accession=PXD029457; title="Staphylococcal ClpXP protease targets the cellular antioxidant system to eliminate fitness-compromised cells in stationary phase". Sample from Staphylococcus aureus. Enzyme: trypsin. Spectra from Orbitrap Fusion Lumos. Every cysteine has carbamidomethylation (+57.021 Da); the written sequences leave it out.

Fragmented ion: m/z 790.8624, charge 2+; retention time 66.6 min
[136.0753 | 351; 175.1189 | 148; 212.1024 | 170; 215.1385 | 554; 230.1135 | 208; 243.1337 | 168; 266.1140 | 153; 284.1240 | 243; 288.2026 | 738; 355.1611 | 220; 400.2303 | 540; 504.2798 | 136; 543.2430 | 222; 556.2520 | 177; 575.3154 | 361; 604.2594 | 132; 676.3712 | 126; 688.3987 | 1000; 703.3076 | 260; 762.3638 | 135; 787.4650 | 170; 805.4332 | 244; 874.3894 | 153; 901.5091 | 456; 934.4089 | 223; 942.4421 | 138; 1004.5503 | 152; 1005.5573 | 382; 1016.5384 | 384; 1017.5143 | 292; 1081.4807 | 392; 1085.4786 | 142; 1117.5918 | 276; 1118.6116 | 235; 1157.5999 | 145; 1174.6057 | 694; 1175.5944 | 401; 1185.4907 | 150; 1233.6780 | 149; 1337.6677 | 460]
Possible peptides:
#1 QTAAQFGDFHVM(ox)VN (90%)
Modified residues: oxidation on M12; Formula: C69H101N19O22S; Precursor mass error: +0.8 ppm; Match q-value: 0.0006; Measured neutral mass: 1579.710 Da; Peptide ends: one end was not made by the enzyme; Residues the ladder does not order: Q1-T2, A3-Q5, G7-D8, F9-N14
What each peak is:
[136.0753 | 351 [?]; 175.1189 | 148 [?]; 212.1024 | 170 [b2-H2O+]; 215.1385 | 554 [?]; 230.1135 | 208 [b2+]; 243.1337 | 168 [?]; 266.1140 | 153 [?]; 284.1240 | 243 [b3-NH3+]; 288.2026 | 738 [?]; 355.1611 | 220 [b4-NH3+]; 400.2303 | 540 [?]; 504.2798 | 136 [?]; 543.2430 | 222 [b10-H2O++]; 556.2520 | 177 [?]; 575.3154 | 361 [?]; 604.2594 | 132 [?]; 676.3712 | 126 [?]; 688.3987 | 1000 [?]; 703.3076 | 260 [?]; 762.3638 | 135 [y6+]; 787.4650 | 170 [?]; 805.4332 | 244 [?]; 874.3894 | 153 [?]; 901.5091 | 456 [?]; 934.4089 | 223 [y8+]; 942.4421 | 138 [?]; 1004.5503 | 152 [?]; 1005.5573 | 382 [?]; 1016.5384 | 384 [?]; 1017.5143 | 292 [?]; 1081.4807 | 392 [y9+]; 1085.4786 | 142 [b10-H2O+]; 1117.5918 | 276 [?]; 1118.6116 | 235 [?]; 1157.5999 | 145 [?]; 1174.6057 | 694 [?]; 1175.5944 | 401 [?]; 1185.4907 | 150 [?]; 1233.6780 | 149 [?]; 1337.6677 | 460 [?]]